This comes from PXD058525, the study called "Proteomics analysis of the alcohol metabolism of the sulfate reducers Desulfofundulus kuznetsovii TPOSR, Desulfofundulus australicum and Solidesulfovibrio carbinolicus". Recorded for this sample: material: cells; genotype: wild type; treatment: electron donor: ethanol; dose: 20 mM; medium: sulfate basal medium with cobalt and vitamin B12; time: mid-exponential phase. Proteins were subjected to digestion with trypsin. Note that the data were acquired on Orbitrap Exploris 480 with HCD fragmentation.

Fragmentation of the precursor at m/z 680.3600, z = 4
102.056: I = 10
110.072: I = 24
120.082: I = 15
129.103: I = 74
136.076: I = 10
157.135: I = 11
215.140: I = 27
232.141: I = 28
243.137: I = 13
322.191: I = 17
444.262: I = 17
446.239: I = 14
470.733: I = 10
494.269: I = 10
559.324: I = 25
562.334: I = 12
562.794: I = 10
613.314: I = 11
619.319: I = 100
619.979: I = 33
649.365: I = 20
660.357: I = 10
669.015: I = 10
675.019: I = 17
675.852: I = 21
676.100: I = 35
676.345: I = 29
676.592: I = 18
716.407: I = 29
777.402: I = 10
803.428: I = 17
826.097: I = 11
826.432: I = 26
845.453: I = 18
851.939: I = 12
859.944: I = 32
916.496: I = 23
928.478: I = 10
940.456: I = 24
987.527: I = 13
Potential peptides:
- EIFKNQAM[Oxidation]EEGKPEAIAEKIVDGR: about even, 60%
Neutral mass: 2717.411 Da
Fragment assignments: a1 (102.056) | immonium F (120.082) | a2 (215.140) | y2 (232.141) | b2 (243.137) | y4 (446.239) | y5 (559.324) | y12++ (649.365) | precursor-H2O++++ (675.852) | precursor-NH3++++ (676.100) | precursor-NH3++++ 13C (676.345) | precursor-NH3++++ 13C2 (676.592) | y22+++ (826.097) | y22+++ 13C (826.432)